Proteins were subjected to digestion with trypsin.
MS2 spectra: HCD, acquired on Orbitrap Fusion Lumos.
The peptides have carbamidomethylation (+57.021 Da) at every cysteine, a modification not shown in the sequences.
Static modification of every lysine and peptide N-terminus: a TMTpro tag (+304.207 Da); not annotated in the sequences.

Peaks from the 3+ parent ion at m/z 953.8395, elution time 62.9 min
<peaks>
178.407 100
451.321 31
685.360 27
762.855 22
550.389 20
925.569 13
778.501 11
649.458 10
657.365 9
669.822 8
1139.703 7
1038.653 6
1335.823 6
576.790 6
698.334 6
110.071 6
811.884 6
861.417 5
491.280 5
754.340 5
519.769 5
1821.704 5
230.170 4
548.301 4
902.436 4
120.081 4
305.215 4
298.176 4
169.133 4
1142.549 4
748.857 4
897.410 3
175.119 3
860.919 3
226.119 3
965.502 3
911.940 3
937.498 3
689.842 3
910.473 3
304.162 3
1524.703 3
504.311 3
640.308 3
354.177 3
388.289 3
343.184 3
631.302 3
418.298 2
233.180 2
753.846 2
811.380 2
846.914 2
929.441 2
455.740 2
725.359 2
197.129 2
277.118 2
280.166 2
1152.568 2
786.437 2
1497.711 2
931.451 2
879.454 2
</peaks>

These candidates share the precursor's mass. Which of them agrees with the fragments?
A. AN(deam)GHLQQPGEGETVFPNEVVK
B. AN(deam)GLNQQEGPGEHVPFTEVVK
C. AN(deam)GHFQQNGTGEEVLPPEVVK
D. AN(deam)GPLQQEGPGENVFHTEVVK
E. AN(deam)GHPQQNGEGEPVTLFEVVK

Answer E: AN(deam)GHPQQNGEGEPVTLFEVVK.

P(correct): 98%
Interpreted peaks: y1 +K at 451.321, y2 +V at 550.389, y3 +V at 649.458, y4 +E at 778.501, y5 +F at 925.569, y6 +L at 1038.653, y7 +T at 1139.703, y9 +PV at 1335.823, b2 +AN(deam) at 491.280, b3 +G at 548.301, b4 +H at 685.360, b4++ at 343.184, b6 +PQ at 910.473, b6++ at 455.740, b7++ +Q at 519.769, b8 +N at 1152.568, b8++ at 576.790, b10++ +GE at 669.822, b11++ +G at 698.334, b12 +E at 1524.703, b12++ at 762.855, b13++ +P at 811.380, b14++ +V at 860.919, b12-H2O++ at 753.846, b12-NH3++ at 754.340, b15-H2O++ at 902.436, a4 at 657.365, int PV-CO at 169.133, int PV at 197.129, int PQ at 226.119, int FE at 277.118, int PVT-H2O at 280.166, int PVT at 298.176, int PQQ at 354.177, imm(H) at 110.071, imm(F) at 120.081, cleaved tag at 305.215, b14++ isotope at 861.417